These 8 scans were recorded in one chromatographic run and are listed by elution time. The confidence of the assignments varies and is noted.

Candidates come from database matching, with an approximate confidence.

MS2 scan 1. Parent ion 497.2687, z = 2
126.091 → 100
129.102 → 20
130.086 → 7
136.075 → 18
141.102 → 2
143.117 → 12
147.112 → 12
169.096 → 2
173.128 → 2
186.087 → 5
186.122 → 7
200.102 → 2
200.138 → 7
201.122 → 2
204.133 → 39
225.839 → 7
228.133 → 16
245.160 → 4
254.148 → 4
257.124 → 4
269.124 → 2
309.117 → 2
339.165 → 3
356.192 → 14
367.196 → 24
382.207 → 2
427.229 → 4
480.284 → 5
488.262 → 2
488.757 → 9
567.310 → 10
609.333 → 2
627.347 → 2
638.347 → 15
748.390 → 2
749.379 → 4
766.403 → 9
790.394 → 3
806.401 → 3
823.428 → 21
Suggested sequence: (+42.01)-KGQASLYGK (about even) / K(+42.01)GQASLYGK (about even)
Assigned peaks (best match):
- y1-H2O, 129.10
- y1-NH3, 130.09
- immonium Y, 136.08
- a1, 143.12
- y1, 147.11
- int. SL-CO, 173.13
- int. GQ, 186.09
- y2-H2O, 186.12
- int. QA, 200.10
- a2, 200.14
- int. SL, 201.12
- y2, 204.13
- b2, 228.13
- int. GQA, 257.12
- b3-NH3, 339.17
- b3, 356.19
- y3, 367.20
- b4, 427.23
- y4, 480.28
- p-H2O 2+, 488.26
- p-NH3 2+, 488.76
- y5, 567.31
- b6-H2O, 609.33
- b6, 627.35
- y6, 638.35
- y7-H2O, 748.39
- y7-NH3, 749.38
- y7, 766.40
- y8-NH3, 806.40
- y8, 823.43

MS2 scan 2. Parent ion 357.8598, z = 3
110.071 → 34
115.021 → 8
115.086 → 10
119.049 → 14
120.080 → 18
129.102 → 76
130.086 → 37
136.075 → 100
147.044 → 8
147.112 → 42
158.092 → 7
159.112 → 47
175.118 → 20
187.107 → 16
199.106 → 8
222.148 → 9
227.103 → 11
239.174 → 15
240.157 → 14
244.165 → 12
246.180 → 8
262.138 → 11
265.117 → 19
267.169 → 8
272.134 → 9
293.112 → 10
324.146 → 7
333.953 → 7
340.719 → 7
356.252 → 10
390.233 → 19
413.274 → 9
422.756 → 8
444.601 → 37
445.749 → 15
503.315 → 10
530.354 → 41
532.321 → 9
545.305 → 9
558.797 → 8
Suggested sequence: YEYIIKDK (almost certain)
Elemental formula: C51H78N10O15
Monoisotopic mass: 1070.5648 Da
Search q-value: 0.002
Assigned peaks:
- y1-H2O, 129.10
- y1-NH3, 130.09
- immonium Y, 136.08
- y1, 147.11
- y3-NH3 2+, 187.11
- y2, 262.14
- a2, 265.12
- b2, 293.11
- y3, 390.23
- y7-H2O 2+, 445.75
- y4, 503.32

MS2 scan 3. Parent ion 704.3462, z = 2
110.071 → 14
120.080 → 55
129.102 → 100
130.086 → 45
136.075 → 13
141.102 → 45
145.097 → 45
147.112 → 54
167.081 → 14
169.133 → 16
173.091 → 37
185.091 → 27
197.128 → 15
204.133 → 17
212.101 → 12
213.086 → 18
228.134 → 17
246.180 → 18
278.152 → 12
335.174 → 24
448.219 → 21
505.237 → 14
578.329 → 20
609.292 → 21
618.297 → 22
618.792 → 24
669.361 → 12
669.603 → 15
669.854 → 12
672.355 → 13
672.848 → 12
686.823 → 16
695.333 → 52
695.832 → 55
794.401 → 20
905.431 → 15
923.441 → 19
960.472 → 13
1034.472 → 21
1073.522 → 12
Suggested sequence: KFGDPVVQSDM(+57.02)K (less likely)
Assigned peaks:
- immonium F, 120.08
- y1-H2O, 129.10
- y1-NH3, 130.09
- y1, 147.11
- y2, 335.17
- b4, 448.22
- p-NH3 2+, 695.83
- y8, 960.47
- b10, 1073.52

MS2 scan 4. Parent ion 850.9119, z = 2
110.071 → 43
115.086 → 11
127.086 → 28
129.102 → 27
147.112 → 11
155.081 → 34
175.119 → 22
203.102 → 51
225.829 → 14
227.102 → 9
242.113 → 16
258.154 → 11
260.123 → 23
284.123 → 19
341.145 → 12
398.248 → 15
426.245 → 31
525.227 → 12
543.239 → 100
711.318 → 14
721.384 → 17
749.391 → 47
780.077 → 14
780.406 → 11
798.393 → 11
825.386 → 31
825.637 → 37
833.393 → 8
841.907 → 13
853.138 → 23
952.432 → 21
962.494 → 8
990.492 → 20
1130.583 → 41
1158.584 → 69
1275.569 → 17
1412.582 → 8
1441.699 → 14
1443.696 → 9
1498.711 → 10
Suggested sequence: RTPAPPEPGSPAPGEGPS (highly likely)
Elemental formula: C73H113N21O26
Monoisotopic mass: 1699.8166 Da
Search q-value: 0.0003
Assigned peaks:
- int. PG-CO, 127.09
- int. PG, 155.08
- y2, 203.10
- int. PE, 227.10
- y3-H2O, 242.11
- b2, 258.15
- y3, 260.12
- int. EPG, 284.12
- int. PGEG, 341.15
- a4, 398.25
- b4, 426.25
- y6-H2O, 525.23
- y6, 543.24
- y8, 711.32
- b7, 749.39
- b17 2+, 798.39
- p-H2O 2+, 841.91
- y11, 952.43
- a10, 962.49
- b10, 990.49
- a12, 1130.58
- b12, 1158.58
- y14, 1275.57
- b15, 1441.70
- b16, 1498.71

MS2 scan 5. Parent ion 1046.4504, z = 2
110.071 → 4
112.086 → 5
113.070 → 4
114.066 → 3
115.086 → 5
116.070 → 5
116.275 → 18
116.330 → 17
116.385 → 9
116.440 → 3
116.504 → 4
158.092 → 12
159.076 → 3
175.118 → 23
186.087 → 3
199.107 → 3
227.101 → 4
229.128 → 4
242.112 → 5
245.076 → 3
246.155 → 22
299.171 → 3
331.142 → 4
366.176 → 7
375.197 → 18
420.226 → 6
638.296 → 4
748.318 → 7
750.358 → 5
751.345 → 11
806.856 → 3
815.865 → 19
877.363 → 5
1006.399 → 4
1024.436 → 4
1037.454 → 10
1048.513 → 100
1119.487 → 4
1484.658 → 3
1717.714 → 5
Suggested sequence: GTTSDEPERIEESGNDEAR (almost certain)
Elemental formula: C81H130N26O39
Monoisotopic mass: 2090.8988 Da
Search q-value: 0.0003
Assigned peaks:
- immonium R-NH3, 112.09
- y1-NH3, 158.09
- b2, 159.08
- y1, 175.12
- int. EP-CO, 199.11
- int. EP, 227.10
- y2-NH3, 229.13
- b3-H2O, 242.11
- int. DE, 245.08
- y2, 246.16
- y3, 375.20
- y11 2+, 638.30
- y7, 748.32
- y13 2+, 751.35
- y14-H2O 2+, 806.86
- y14 2+, 815.87
- y8, 877.36
- y9, 1006.40
- p-H2O 2+, 1037.45
- y10, 1119.49
- y13-NH3, 1484.66
- b16, 1717.71

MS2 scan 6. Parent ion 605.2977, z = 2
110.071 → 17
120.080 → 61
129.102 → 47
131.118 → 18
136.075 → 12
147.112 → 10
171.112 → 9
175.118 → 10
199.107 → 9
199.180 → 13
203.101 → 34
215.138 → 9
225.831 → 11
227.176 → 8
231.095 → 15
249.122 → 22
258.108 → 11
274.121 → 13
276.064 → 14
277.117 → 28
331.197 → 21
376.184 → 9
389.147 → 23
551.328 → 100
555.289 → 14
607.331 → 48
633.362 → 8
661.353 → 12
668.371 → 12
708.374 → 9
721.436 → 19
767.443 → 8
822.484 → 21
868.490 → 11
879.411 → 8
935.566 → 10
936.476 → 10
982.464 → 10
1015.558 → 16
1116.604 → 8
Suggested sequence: LC(+57.02)DLFMVKPS (highly likely)
Elemental formula: C54H88N12O15S2
Monoisotopic mass: 1208.5934 Da
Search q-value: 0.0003
Assigned peaks:
- immonium F, 120.08
- y2, 203.10
- b2, 274.12
- y3, 331.20
- int. DLF, 376.18
- b3, 389.15
- y6, 708.37
- b7, 879.41
- y8, 936.48

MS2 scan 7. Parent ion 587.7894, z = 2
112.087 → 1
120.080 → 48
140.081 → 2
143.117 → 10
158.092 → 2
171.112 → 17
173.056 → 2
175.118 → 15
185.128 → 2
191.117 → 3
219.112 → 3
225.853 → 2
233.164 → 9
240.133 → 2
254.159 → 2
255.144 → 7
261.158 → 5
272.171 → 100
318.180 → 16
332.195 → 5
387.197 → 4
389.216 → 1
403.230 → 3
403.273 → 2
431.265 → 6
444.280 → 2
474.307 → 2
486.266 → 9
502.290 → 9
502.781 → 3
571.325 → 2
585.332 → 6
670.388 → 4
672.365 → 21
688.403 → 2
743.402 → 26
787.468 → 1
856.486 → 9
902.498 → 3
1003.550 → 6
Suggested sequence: not identified

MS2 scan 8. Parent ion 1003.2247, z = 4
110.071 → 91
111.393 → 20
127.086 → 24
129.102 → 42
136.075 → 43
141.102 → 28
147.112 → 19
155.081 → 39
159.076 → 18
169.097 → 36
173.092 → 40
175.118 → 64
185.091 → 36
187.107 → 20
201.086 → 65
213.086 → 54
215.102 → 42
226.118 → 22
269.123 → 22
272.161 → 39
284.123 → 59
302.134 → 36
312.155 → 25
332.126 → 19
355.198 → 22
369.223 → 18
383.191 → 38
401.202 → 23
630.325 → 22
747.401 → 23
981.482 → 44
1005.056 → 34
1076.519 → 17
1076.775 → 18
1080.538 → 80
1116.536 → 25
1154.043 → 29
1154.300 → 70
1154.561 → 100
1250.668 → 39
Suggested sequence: ASQFTIVLEDEGSQGTDAPTPGNAENEPPEKETLSPPR with an M+1 precursor (about even)
Assigned peaks:
- b2, 159.08
- y1, 175.12
- b3-H2O, 269.12
- int. DAP, 284.12
- int. PEK, 355.20
- y3, 369.22
- b6-H2O, 630.33
- b7, 747.40
- y18 2+, 981.48
- y20 2+, 1080.54
- y11, 1250.67

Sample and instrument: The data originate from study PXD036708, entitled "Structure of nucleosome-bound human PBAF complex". Species sampled: Homo sapiens. Structural study of the recombinant 13-subunit human PBAF chromatin remodeling complex bound to an in vitro acetylated nucleosome in the ADP-BeF3 state. Cross-linking mass spectrometry of the PBAF-nucleosome complex supported cryo-EM model building; the three runs are repeat injections of one cross-linked sample. Experimental condition: strain: Expi293F; material: purified recombinant PBAF complex bound to acetylated nucleosome; treatment: DSS cross-linking with ADP-BeF3. Cleaved with trypsin. The instrument in this experiment was Q Exactive; ions were fragmented by HCD.